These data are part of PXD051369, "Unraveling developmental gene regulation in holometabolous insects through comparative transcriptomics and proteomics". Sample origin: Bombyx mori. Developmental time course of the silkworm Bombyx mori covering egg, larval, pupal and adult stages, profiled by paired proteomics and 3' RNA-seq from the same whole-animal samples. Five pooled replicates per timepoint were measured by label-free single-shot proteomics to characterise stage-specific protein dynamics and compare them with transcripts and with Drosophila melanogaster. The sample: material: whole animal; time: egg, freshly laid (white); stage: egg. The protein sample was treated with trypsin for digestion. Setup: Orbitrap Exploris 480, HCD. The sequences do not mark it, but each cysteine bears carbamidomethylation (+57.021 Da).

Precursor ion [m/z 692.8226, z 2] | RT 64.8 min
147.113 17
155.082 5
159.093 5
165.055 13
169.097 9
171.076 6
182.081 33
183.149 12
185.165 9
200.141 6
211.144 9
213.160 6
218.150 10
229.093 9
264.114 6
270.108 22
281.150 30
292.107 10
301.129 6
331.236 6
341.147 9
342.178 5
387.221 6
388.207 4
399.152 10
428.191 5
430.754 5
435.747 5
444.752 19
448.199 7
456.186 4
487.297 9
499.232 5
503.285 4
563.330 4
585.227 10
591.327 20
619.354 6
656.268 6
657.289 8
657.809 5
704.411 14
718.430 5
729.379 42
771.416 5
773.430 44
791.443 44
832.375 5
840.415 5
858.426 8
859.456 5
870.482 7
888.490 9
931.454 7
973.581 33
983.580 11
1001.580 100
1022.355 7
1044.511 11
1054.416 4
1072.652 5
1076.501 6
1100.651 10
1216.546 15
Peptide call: APGDWEPEGDIAK
Certainty: very strong, 99%
PTMs: none; Elemental formula: C61H89N15O22; Precursor error: -0.0 ppm; Intensity explained: 20%; Backbone bonds with an ion: 8 of 12; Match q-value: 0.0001; Measured neutral mass: 1383.631 Da; Order not shown by the fragments: A1-P2, G3-D4, P7-E8, G9-D10
Fragment matches:
729.379 y7
147.113 y1
1216.546 y11
1044.511 y9
218.150 y2
341.147 b4
169.097 b2
858.426 y8
200.141 y2-H2O
656.268 b6
331.236 y3
159.093 immonium W
840.415 y8-H2O
503.285 y5
1054.416 b10